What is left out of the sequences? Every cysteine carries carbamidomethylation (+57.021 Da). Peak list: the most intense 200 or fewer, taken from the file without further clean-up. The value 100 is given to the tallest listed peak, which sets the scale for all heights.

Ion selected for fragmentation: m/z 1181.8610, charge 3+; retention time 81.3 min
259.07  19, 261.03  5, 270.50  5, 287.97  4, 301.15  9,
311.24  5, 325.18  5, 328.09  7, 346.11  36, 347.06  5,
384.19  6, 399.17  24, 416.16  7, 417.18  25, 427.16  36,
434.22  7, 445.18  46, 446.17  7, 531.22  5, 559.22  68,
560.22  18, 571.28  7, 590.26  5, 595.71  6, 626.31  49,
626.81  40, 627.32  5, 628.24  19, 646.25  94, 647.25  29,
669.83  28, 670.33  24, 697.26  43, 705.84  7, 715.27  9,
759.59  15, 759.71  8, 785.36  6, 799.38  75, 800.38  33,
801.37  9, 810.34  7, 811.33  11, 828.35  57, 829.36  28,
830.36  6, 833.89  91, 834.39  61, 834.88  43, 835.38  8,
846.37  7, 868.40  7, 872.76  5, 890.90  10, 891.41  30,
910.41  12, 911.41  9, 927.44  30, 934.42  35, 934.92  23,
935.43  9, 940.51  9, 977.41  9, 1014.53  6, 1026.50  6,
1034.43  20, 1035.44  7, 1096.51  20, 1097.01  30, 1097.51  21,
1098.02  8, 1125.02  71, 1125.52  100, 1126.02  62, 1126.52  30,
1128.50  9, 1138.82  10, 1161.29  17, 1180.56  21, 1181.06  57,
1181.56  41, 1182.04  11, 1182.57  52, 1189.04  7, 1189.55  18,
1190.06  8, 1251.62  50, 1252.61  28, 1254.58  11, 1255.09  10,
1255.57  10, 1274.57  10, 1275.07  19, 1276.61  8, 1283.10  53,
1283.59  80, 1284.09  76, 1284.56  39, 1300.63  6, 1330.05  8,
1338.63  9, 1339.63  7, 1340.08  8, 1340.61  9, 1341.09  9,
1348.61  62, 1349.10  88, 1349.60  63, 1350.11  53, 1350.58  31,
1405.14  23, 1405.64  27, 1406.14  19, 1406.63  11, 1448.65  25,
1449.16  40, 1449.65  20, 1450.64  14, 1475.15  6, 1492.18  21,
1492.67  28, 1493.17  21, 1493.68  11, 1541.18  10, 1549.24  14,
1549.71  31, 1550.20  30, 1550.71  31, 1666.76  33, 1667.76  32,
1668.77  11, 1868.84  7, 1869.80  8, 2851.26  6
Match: Q[Deamidated]MSVNSSIMGMQGPNLSNPCASPQVQPMHSEAK
Assignment confidence: 70%
Other possibilities: QMSVN[Deamidated]SSIMGMQGPNLSNPCASPQVQPMHSEAK, probability 30%
The doubt is over which residue is modified.
Assigned peaks under the best match: 1125.52 = y_21^2+ M+1; 833.89 = y_15^2+; 1349.10 = y_25^2+ M+1; 799.38 = y_7; 1125.02 = y_21^2+; 1349.60 = y_25^2+ M+2; 1348.61 = y_25^2+; 1126.02 = y_21^2+ M+2; 834.39 = y_15^2+ M+1; 1350.11 = y_25^2+ M+3; 1283.10 = y_24^2+; 1251.62 = y_11; 626.31 = y_11^2+; 626.81 = y_11^2+ M+1; 1449.16 = y_27^2+ M+1; 934.42 = y_17^2+; 1666.76 = y_15; 800.38 = y_7 M+1; 1667.76 = y_15 M+1; 1126.52 = y_21^2+ M+3; 1097.01 = y_20^2+ M+1; 927.44 = y_8; 669.83 = y_12^2+; 1492.67 = y_28^2+ M+1; 1405.64 = y_26^2+ M+1; 1448.65 = y_27^2+; 670.33 = y_12^2+ M+1; 1405.14 = y_26^2+; 934.92 = y_17^2+ M+1; 1493.17 = y_28^2+ M+2; 1097.51 = y_20^2+ M+2; 1492.18 = y_28^2+; 1096.51 = y_20^2+; 1275.07 = y_24-17^2+ M+1; 1406.14 = y_26^2+ M+2; 1189.55 = y_22^2+ M+1; 910.41 = y_8-17; 1668.77 = y_15 M+2; 1493.68 = y_28^2+ M+3; 1254.58 = y_23^2+; 1274.57 = y_24-17^2+; 1255.09 = y_23^2+ M+1; 890.90 = y_16^2+; 1338.63 = y_12; 911.41 = y_8-17 M+1; 935.43 = y_17^2+ M+2; 301.15 = int(SVN); 1098.02 = y_20^2+ M+3; 1340.08 = y_25-17^2+; 1190.06 = y_22^2+ M+2; 416.16 = int(PCAS); 1339.63 = y_12 M+1; 1189.04 = y_22^2+; 434.22 = y_4; 571.28 = y_5; 785.36 = y_14^2+; 1026.50 = y_9; 384.19 = int(ASPQ); 325.18 = int(PNL); 627.32 = y_11^2+ M+2

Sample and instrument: Source organism: Homo sapiens. Experimental condition: strain: U2OS; treatment: hydroxyurea; time: 24 h; extract: His10-SUMO-2 conjugate purification (denaturing). Proteins were proteolysed with trypsin. Fragmentation was done with HCD.